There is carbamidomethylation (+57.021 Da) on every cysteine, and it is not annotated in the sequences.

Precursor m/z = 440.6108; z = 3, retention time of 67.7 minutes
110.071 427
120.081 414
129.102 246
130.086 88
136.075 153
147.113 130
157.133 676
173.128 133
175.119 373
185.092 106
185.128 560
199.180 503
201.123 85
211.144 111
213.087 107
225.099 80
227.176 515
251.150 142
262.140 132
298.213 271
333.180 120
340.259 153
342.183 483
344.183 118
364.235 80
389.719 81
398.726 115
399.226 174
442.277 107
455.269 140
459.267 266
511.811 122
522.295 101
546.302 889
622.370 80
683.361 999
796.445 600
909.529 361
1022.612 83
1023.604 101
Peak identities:
| m/z | ion |
|---|---|
| 175.12 | y1 |
| 459.27 | y4 |
| 546.30 | y5 |
| 683.36 | y6 |
| 342.18 | y6++ |
| 796.45 | y7 |
| 398.73 | y7++ |
| 909.53 | y8 |
| 455.27 | y8++ |
| 1022.61 | y9 |
| 511.81 | y9++ |
| 185.13 | b2 |
| 298.21 | b3 |
| 333.18 | y6-H2O++ |
| 389.72 | y7-H2O++ |
| 157.13 | a2 |
| 199.18 | LL-CO internal |
| 225.10 | HS internal |
| 227.18 | LL internal |
| 251.15 | LH internal |
| 340.26 | LLL internal |
| 364.24 | LLH internal |
| 110.07 | immonium H |
Sequence: LALLLLHSGVQR (99%)
Elemental formula: C60H106N18O15; Mass error: +1.6 ppm; Intensity explained: 77%; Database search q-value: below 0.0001; From protein: Uncharacterized protein (TGME49_269290, S8GIN8); Protein's organism: Toxoplasma gondii; Neutral mass: 1318.811 Da

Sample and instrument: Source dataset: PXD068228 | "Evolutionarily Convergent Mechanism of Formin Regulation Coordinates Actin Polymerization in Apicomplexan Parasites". Sample origin: Toxoplasma gondii ME49. Recorded for this sample: strain: ME49; extract: in-gel tryptic digest. Peptides were produced with trypsin as the protease. Mass spectrometer: Orbitrap Eclipse.